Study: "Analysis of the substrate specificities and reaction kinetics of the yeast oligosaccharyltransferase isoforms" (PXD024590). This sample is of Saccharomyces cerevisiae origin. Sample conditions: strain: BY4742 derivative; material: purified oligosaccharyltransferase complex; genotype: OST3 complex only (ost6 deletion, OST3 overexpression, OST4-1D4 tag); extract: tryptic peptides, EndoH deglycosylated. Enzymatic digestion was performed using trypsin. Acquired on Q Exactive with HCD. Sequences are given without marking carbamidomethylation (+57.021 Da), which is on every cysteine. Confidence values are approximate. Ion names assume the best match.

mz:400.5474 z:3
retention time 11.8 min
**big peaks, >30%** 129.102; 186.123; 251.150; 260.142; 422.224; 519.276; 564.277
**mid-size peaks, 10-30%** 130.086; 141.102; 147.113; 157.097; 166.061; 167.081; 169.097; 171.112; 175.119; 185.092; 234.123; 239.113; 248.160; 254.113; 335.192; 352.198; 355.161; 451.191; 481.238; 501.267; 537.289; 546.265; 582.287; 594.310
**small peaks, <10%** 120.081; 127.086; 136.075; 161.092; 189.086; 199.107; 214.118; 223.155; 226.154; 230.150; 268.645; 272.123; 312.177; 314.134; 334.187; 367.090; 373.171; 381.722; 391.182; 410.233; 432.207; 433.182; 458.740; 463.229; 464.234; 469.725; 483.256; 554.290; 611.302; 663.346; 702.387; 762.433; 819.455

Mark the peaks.
ion	m/z
y1	147.113
y2	248.160
y3	335.192
y4	422.224
y5	519.276
y5^2	260.142
b2	251.150
b3	352.198
b4	481.238
b5	582.287
y1-H2O	129.102
y1-NH3	130.086
y2-H2O	230.150
y5-H2O	501.267
b3-H2O	334.187
b4-H2O	463.229
b5-H2O	564.277
b6-H2O	663.346
a2	223.155
a5	554.290
int. PS-CO	157.097
int. ST-CO	161.092
int. PS-H2O	167.081
int. PS	185.092
int. ST	189.086
int. HT	239.113
int. PSS-H2O	254.113
int. PSS	272.123
int. PSST	373.171

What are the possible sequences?
IHTETVPSSTK, 99%

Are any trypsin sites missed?
The peptide contains none.

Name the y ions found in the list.
y1, y2, y3, y4 and y5.